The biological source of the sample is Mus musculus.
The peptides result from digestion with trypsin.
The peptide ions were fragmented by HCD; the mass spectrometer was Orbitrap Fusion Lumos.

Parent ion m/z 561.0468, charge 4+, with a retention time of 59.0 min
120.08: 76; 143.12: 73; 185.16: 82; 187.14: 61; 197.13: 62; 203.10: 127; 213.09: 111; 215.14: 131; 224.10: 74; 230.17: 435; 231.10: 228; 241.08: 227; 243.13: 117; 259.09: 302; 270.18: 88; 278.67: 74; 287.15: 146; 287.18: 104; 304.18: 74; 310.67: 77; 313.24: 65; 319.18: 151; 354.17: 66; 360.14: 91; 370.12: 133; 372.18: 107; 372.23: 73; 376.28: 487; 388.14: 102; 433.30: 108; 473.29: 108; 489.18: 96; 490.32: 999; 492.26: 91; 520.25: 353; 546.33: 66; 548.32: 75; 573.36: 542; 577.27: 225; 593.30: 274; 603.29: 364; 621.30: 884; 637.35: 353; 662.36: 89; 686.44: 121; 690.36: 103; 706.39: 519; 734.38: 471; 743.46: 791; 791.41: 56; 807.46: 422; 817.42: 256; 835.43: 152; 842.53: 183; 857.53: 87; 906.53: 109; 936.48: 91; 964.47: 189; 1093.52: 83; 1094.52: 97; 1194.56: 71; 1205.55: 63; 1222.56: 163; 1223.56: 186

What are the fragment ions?
376.28 → y1 +K(tmt)
490.32 → y2 +N
637.35 → y3 +M(ox)
319.18 → y3 2+
807.46 → y5 +GL
906.53 → y6 +V
304.18 → b2 +FR
520.25 → b4 +SE
621.30 → b5 +T
734.38 → b6 +I
835.43 → b7 +T
964.47 → b8 +E
1093.52 → b9 +E
1222.56 → b10 +E
473.29 → y2-NH3
573.36 → y3-CH4SO
287.18 → y3-CH4SO 2+
310.67 → y3-NH3 2+
686.44 → y4-CH4SO
743.46 → y5-CH4SO
842.53 → y6-CH4SO
287.15 → b2-NH3
603.29 → b5-H2O
817.42 → b7-H2O
492.26 → a4
593.30 → a5
706.39 → a6
936.48 → a8
1194.56 → a10
187.14 → int(TI-CO)
197.13 → int(TI-H2O)
203.10 → int(ET-CO)
213.09 → int(ET-H2O)
215.14 → int(TI)
231.10 → int(ET)
241.08 → int(EE-H2O)
243.13 → int(EL)
259.09 → int(EE)
270.18 → int(LVG)
354.17 → int(EEL-H2O)
360.14 → int(TEE)
370.12 → int(EEE-H2O)
372.18 → int(EEL)
388.14 → int(EEE)
489.18 → int(TEEE)
120.08 → F immonium
230.17 → cleaved tag
1094.52 → b9 isotope
1223.56 → b10 isotope

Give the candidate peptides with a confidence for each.
FRSETITEEELVGLM(ox)NK(tmt) - 99%

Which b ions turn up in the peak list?
b2, b4, b5, b6, b7, b8, b9 and b10.

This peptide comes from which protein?
Carbonyl reductase [NADPH] 1 (Cbr1, P48758), residues 158 to 174; the same sequence is also encoded elsewhere (other genes: 1).

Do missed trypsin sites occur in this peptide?
1: after R2.